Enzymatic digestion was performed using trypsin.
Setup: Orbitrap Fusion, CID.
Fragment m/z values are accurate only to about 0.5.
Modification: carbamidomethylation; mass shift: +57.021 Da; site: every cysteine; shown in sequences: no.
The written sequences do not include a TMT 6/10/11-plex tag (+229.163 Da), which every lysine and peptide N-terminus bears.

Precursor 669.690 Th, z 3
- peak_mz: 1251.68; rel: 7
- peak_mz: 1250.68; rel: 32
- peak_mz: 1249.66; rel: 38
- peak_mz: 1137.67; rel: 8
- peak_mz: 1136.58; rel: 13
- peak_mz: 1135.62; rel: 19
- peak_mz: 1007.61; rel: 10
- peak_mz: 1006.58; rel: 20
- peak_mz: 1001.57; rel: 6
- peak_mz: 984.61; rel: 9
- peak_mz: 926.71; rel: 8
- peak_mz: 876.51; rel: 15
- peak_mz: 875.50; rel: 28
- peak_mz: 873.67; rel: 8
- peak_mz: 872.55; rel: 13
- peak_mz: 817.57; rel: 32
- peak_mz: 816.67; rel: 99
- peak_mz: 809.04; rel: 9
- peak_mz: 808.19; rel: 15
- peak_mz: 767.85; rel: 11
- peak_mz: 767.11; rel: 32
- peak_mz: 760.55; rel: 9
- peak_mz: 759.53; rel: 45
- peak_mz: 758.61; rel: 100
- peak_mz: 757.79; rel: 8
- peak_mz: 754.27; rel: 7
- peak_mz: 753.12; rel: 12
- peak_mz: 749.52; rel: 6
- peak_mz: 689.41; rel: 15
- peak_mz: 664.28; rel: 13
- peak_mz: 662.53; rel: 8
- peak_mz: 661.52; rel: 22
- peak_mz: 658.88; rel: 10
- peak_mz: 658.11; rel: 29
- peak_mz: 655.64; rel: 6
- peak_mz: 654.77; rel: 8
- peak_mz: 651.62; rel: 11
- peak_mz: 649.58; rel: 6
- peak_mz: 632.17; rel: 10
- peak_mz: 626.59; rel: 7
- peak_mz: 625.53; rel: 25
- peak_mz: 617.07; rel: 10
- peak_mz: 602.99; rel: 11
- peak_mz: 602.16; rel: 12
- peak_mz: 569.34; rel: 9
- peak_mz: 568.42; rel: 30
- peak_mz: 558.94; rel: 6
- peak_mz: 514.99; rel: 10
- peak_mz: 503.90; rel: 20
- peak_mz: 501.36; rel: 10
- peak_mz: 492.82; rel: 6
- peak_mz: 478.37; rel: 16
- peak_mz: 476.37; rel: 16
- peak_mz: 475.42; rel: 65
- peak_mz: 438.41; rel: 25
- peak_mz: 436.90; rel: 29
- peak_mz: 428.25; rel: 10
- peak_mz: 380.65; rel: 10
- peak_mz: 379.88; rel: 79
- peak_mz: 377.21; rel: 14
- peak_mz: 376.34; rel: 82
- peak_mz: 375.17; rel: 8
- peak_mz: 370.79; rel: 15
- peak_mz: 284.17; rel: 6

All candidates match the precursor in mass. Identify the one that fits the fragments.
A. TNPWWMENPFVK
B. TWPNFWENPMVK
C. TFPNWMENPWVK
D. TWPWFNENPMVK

Pick C, TFPNWMENPWVK. Matched b and y ions per candidate: 2 for A, 4 for B, 15 for C and 3 for D.

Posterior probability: 0.99
Assigned peaks: 376.34 (y1), 475.42 (y2), 661.52 (y3), 758.61 (y4), 379.88 (y4++), 872.55 (y5), 436.90 (y5++), 1001.57 (y6), 501.36 (y6++), 478.37 (b2), 689.41 (b4), 875.50 (b5), 438.41 (b5++), 1006.58 (b6), 503.90 (b6++), 1135.62 (b7), 568.42 (b7++), 1249.66 (b8), 625.53 (b8++), 767.11 (b10++), 816.67 (b11++), 984.61 (y6-NH3), 377.21 (y1 13C), 476.37 (y2 13C), 662.53 (y3 13C), 759.53 (y4 13C), 873.67 (y5 13C), 876.51 (b5 13C), 1007.61 (b6 13C), 1136.58 (b7 13C), 1250.68 (b8 13C)